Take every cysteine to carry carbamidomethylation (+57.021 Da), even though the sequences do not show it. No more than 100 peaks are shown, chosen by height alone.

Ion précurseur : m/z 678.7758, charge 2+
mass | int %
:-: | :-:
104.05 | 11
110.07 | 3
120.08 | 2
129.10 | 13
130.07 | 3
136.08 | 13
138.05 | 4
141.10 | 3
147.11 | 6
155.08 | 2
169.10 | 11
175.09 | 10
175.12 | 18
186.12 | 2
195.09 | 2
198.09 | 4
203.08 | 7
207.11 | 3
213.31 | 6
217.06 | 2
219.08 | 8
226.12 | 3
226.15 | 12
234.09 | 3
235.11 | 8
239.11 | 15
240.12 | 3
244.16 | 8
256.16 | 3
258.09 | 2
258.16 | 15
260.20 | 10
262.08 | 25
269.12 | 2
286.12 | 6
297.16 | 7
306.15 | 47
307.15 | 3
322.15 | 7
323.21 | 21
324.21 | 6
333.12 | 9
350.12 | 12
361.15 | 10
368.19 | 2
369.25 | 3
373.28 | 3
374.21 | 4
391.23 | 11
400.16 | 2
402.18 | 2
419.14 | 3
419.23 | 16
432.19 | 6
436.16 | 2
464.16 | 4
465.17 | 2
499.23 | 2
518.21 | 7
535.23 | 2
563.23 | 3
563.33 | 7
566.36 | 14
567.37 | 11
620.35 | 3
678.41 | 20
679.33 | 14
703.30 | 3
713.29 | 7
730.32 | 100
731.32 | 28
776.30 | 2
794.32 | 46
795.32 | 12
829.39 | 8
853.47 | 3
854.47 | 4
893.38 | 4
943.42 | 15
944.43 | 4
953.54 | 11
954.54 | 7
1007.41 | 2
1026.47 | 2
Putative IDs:
- MAM(+15.99)NVPMEDM(+15.99)R - 65%
- M(+15.99)AMNVPMEDM(+15.99)R - 30%
Protein: Serine--glyoxylate aminotransferase (SAMN04488557_3114, A0A1I7NRR5)
Protein positions: 21-31
Measured neutral mass: 1355.537 Da
Marked peaks (best match):
  730.32 y6-CH4SO
  794.32 y6
  731.32 y6-CH4SO+i
  175.12 y1
  943.42 y8-CH4SO
  258.16 y2-CH4SO
  350.12 b3
  795.32 y6+i
  104.05 imm M
  175.09 a2
  829.39 y7-CH4SO
  322.15 y2
  203.08 b2
  286.12 b3-CH4SO
  944.43 y8-CH4SO+i
  464.16 b4
  893.38 y7
  563.23 b5
  499.23 b5-CH4SO
  465.17 b4+i
  535.23 a5

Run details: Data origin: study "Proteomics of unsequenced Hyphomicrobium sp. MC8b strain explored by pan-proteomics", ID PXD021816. The sample is from Hyphomicrobium sp. MC8b. Sample details: strain: MC8b; material: cells; medium: mineral minimal medium; time: exponential phase; genome: PRJEB40967. The digestion used trypsin. Mass spectrometer: Q Exactive HF.